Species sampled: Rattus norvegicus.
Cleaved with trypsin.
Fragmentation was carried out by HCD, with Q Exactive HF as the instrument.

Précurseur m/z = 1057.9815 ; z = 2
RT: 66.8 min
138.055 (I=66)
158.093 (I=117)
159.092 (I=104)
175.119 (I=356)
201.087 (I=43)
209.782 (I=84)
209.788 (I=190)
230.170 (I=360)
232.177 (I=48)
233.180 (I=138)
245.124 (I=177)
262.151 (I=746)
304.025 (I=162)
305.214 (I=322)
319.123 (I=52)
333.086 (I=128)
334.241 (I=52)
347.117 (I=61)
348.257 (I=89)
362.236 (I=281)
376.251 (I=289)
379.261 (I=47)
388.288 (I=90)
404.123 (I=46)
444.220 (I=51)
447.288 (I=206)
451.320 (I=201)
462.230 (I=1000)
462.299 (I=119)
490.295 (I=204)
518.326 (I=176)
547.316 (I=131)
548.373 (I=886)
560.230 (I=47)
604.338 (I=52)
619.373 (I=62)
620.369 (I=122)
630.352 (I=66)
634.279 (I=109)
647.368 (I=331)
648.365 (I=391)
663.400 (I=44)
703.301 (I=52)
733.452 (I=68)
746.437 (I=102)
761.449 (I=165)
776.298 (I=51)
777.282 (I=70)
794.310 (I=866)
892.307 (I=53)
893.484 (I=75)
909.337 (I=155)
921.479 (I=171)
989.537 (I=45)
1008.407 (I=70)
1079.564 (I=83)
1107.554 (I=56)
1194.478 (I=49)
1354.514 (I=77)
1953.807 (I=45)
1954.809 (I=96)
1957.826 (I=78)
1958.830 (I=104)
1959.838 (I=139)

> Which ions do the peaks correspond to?
  175.12 y1 +R
  262.15 y2 +S
  462.23 y4 +AE
  634.28 y6 +GD
  794.31 y7 +C[Carbamidomethyl]
  909.34 y8 +D
  1008.41 y9 +V
  1194.48 y10 +W
  1354.51 y11 +C[Carbamidomethyl]
  362.24 b1 +[TMTpro]-G
  490.30 b2 +Q
  547.32 b3 +G
  648.37 b4 +T
  761.45 b5 +I
  921.48 b6 +C[Carbamidomethyl]
  1107.55 b7 +W
  158.09 y1-NH3
  245.12 y2-NH3
  444.22 y4-H2O
  560.23 y5-NH3
  776.30 y7-H2O
  777.28 y7-NH3
  892.31 y8-NH3
  630.35 b4-H2O
  334.24 a1
  462.30 a2
  620.37 a4
  733.45 a5
  893.48 a6
  1079.56 a7
  201.09 internal AE
  319.12 internal C[Carbamidomethyl]W-CO
  333.09 internal DC[Carbamidomethyl]G
  347.12 internal C[Carbamidomethyl]W
  404.12 internal C[Carbamidomethyl]GDA
  159.09 immonium W
  305.21 intact tag

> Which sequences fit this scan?
[TMTpro]-GQGTIC[Carbamidomethyl]WVDC[Carbamidomethyl]GDAESR (0.99)
Probable co-eluting peptide: [TMTpro]-AAAEVNQEYGLDPK[TMTpro] (2+), giving b2 447.29, y1 451.32, b3 518.33, y2 548.37, b4 647.37, y3 663.40, b5 746.44